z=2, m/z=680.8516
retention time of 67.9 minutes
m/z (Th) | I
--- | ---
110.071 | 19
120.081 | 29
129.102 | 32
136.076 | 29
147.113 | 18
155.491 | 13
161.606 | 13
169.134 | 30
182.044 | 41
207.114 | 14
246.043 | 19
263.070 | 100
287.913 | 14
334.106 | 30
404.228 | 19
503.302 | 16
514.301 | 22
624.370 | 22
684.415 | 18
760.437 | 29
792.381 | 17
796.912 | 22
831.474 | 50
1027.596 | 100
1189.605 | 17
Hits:
- DM[Oxidation]APVAGSIVWAK (confident)
Modified residues: oxidation on M2; Formula: C61H97N15O18S; Calculated monoisotopic mass: 1359.6857 Da; Precursor error: +2.2 ppm; Bonds covered: 7 of 12; Source protein: Dynein heavy chain, cytoplasmic (TGME49_294550, S8FCG7); Position in protein: 666-678; Protein's organism: Toxoplasma gondii; Neutral mass: 1359.689 Da
Assignments:
- y1-18, 129.102
- y1, 147.113
- b2, 263.070
- b3, 334.106
- y3, 404.228
- y4, 503.302
- y10(2+), 514.301
- y7, 760.437
- y8, 831.474
- y10, 1027.596

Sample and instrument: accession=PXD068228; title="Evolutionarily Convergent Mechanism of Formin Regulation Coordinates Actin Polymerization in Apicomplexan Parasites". Taxonomy: Toxoplasma gondii ME49. Sample details: strain: ME49; extract: in-gel tryptic digest. Proteins were subjected to digestion with trypsin. Spectrometer: Orbitrap Eclipse.